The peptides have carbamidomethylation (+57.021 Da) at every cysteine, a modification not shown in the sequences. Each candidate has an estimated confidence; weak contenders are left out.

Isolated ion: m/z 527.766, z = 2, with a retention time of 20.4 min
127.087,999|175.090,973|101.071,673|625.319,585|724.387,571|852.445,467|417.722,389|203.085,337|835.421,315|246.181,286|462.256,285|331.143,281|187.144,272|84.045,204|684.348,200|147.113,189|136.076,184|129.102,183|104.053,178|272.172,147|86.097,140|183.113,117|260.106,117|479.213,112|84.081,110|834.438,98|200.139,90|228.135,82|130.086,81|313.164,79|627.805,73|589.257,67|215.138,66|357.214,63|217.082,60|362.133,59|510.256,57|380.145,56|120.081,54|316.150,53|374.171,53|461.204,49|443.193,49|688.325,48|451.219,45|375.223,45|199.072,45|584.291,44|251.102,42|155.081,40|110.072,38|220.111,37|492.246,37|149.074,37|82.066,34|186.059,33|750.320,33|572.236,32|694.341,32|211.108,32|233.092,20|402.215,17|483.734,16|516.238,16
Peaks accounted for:
84.045 imm. E-H2O
84.081 imm. K-NH3
101.071 imm. Q
104.053 imm. M
129.102 y1-H2O
130.086 y1-NH3
136.076 imm. Y
147.113 y1
175.090 a2
199.072 internal-SE-H2O
200.139 internal-QV-CO
203.085 b2
217.082 internal-SE
228.135 internal-QV
233.092 internal-YS-H2O
246.181 y2
251.102 internal-YS
260.106 internal-MQ
313.164 y5 2+
316.150 internal-SEV
331.143 b3
357.214 y3-H2O
362.133 internal-YSE-H2O
375.223 y3
380.145 internal-YSE
417.722 y7-H2O 2+
462.256 y4
479.213 internal-VYSE
483.734 y8-NH3 2+
492.246 y8 2+
625.319 y5
724.387 y6
834.438 y7-H2O
835.421 y7-NH3
852.445 y7
Putative peptide: AMQVYSEVK (confidence 0.99)
Mods: none | Formula: C46H75N11O15S | Matched intensity: 72% | Cleavages seen: 8 of 8 | Species: Nezara viridula | Observed mass: 1053.517 Da

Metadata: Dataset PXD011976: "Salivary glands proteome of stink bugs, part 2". The sample is from Nezara viridula. Experimental condition: material: salivary glands; sex and stage: mature female; extract: soluble protein extract, trypsin digest. The sample was digested using trypsin. The experiment used Q Exactive Plus as its mass spectrometer.